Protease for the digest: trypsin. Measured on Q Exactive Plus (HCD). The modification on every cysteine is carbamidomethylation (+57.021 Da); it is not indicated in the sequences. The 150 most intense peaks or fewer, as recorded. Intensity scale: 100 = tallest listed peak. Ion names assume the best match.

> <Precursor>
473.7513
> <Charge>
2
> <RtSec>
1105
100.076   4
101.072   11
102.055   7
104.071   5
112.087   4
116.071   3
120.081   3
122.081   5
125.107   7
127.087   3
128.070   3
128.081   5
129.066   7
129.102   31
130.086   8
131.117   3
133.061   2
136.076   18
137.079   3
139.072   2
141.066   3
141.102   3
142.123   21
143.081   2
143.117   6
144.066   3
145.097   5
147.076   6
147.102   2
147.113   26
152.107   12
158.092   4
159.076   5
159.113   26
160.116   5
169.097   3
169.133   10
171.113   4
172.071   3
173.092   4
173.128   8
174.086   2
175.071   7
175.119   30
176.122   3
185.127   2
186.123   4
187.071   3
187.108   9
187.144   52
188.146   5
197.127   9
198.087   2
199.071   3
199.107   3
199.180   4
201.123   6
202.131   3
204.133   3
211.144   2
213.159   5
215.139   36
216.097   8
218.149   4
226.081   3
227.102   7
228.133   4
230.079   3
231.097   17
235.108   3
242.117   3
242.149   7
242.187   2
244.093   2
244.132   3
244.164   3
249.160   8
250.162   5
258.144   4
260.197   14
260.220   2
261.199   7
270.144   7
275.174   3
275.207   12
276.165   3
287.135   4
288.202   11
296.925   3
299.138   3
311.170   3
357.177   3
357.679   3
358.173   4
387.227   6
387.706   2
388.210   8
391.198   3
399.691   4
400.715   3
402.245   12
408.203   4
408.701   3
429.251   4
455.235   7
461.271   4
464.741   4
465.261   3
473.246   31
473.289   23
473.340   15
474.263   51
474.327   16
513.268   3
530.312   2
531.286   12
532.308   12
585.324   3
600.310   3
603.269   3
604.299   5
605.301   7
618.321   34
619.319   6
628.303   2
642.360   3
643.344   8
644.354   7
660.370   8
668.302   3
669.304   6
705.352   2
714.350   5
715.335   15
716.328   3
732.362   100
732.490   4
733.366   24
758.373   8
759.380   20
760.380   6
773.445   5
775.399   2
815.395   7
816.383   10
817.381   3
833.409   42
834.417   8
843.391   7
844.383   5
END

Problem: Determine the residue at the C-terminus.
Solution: Arginine, written R.

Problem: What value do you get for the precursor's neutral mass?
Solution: Applying (m/z − 1.00728) × 2 yields 945.488 Da.

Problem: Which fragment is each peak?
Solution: 102.06 imm E; 112.09 imm R-NH3; 158.09 y(1)-NH3; 175.12 y(1); 176.12 y(1) M+1; 187.14 a(2); 188.15 a(2) M+1; 197.13 b(2)-H2O; 198.09 int. TN-H2O; 215.14 b(2); 216.10 int. TN; 226.08 int. EN-H2O; 228.13 int. NI; 244.09 int. EN; 288.20 y(2); 311.17 b(3)-H2O; 357.18 int. ENI; 357.68 y(6)-H2O^2; 358.17 y(6)-NH3^2; 402.25 y(3); 408.20 y(7)-H2O^2; 408.70 y(7)-H2O^2 M+1; 464.74 parent-H2O^2; 531.29 y(4); 600.31 y(5)-H2O; 618.32 y(5); 619.32 y(5) M+1; 714.35 y(6)-H2O; 715.34 y(6)-NH3; 732.36 y(6); 733.37 y(6) M+1; 815.40 y(7)-H2O; 816.38 y(7)-NH3; 817.38 y(7)-NH3 M+1; 833.41 y(7); 834.42 y(7) M+1

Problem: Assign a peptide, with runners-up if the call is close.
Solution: LTNSENIR (very high, 99%)

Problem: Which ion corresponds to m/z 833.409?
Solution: Ion: y(7). m/z: 833.409. Corresponds to the last 7 residues (TNSENIR), charge 1+.

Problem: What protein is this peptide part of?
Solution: UBX domain-containing protein (Mp_4g19030, A0AAF6BBG3), residues 258 to 265.